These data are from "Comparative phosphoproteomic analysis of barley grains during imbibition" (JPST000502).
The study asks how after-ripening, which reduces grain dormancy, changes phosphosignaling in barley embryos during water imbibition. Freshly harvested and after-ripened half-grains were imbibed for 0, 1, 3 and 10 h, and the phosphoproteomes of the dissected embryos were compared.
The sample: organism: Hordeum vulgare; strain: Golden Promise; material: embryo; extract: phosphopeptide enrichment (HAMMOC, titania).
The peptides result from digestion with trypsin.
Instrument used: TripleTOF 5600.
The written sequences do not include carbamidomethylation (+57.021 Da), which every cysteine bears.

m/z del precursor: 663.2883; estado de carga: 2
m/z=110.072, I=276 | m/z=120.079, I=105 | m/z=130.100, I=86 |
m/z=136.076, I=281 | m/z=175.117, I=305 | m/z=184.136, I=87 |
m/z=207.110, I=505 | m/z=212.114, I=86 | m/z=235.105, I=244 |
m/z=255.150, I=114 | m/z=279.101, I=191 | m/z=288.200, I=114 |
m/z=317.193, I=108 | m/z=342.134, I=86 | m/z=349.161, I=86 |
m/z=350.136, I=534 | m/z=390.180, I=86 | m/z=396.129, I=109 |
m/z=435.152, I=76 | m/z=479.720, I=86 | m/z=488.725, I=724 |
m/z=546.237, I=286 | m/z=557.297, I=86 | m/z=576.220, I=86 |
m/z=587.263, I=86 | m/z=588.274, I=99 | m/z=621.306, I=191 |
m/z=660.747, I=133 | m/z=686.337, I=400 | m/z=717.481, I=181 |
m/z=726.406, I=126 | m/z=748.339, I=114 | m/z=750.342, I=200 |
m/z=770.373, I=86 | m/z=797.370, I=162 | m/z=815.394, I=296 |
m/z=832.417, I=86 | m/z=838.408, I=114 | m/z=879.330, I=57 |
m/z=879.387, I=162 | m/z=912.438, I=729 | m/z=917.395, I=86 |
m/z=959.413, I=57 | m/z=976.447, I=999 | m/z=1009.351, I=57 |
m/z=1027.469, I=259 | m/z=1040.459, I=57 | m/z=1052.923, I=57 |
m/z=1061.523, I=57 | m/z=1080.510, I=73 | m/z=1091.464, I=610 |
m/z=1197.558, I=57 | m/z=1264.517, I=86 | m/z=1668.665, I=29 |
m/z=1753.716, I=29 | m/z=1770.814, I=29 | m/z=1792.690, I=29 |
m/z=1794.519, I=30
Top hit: AYDPEEM[+15.9949]DALR - 0.99
Modified residues: oxidation on M7; Calculated monoisotopic mass: 1324.5605 Da; Mass error: +1.1 ppm; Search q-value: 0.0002; Measured neutral mass: 1324.562 Da; Residues whose order the peaks leave open: A1-Y2, M7-A9
Ion assignments:
imm(Y): 136.076
y1: 175.117
a2: 207.110
b2: 235.105
y2: 288.200
b3: 350.136
y8-18(2+): 479.720
y8(2+): 488.725
y9(2+): 546.237
b5: 576.220
y5: 621.306
y6: 750.342
y7: 879.387
y8-64: 912.438
y8-17: 959.413
y8: 976.447
y9-64: 1027.469
y9: 1091.464